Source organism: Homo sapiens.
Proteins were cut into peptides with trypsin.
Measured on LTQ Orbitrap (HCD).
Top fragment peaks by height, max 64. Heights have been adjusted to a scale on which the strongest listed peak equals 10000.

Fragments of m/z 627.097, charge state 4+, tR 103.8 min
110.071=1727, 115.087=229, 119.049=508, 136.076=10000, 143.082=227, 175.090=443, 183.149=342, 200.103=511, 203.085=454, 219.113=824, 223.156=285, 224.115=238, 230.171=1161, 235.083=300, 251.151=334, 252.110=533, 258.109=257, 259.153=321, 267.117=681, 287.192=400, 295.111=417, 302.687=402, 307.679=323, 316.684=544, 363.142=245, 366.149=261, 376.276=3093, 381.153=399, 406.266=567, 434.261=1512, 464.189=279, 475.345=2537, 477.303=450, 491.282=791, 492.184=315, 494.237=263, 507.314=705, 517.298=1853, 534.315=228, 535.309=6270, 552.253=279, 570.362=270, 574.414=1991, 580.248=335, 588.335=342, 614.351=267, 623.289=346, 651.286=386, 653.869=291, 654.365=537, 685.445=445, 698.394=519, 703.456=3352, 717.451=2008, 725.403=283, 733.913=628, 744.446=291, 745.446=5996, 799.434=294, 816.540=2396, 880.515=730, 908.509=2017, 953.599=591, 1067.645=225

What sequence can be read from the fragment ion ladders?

Given a precursor m/z of 627.097 and a charge of 4+, the neutral mass equals 2504.359 Da.

In the y series, reading runs from the C-terminus and begins at water plus a proton (19.018):
y1 376.276: +357.258 = K(+229.16)
y2 475.345: +99.069 = V
y3 574.414: +99.069 = V
y4 703.456: +129.042 = E
y5 816.540: +113.084 = L/I
y6 953.599: +137.059 = H
y7 1067.645: +114.046 = N
Interval from the last y ion to the full peptide (MH+): 1437.72 = unidentified residues

The b series goes from the N-terminus, and its starting value is a proton (1.007):
b1 287.192: +286.185 = G with the terminal +229.16
b2 434.261: +147.069 = F
b3 535.309: +101.048 = T
b5 745.446: +210.137 = possibly L/I + P (order not shown)
b6 908.509: +163.063 = Y

From b 908.509, y 1067.645 and the neutral mass: 530.22 = unidentified residues

Result: [+229.1629]-GFT[210.137]Y[530.22]NHLEVVK[+229.1629], incomplete where a mass is shown. I and L are not distinguished.

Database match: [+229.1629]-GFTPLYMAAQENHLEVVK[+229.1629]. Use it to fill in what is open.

PL weighs 210.137, for the gap of 210.137.
MAAQE weighs 530.216, for the gap of 530.22.
The whole peptide comes to 2504.350 Da, against 2504.359 measured.

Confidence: 99%
Fragment ions: imm(Y) (136.076), b3 (535.309), b5 (745.446), y4 (703.456), y1 (376.276), y2 (475.345), y5 (816.540), b6 (908.509), a5 (717.451), y3 (574.414), b3-H2O (517.298), imm(H) (110.071), b2 (434.261), tag ion (230.171), a6 (880.515), a3 (507.314), int(YM-CO) (267.117), y11(2+) (733.913), y6 (953.599), a2 (406.266), y9-NH3(2+) (654.365), int(NH) (252.110), y10(2+) (698.394), int(AQ) (200.103), int(MA) (203.085), y6(2+) (477.303), y4-H2O (685.445), int(MA-CO) (175.090), int(YM) (295.111), b1 (287.192), int(ENH) (381.153), int(HL) (251.151), y12(2+) (799.434), y9-H2O(2+) (653.869), int(HL-CO) (223.156), y11-NH3(2+) (725.403), b4-H2O (614.351), int(ENHL) (494.237), int(YMA) (366.149), int(QE) (258.109), int(ENH-H2O) (363.142), int(NH-CO) (224.115), int(AA-CO) (115.087), int(AA) (143.082), y7 (1067.645)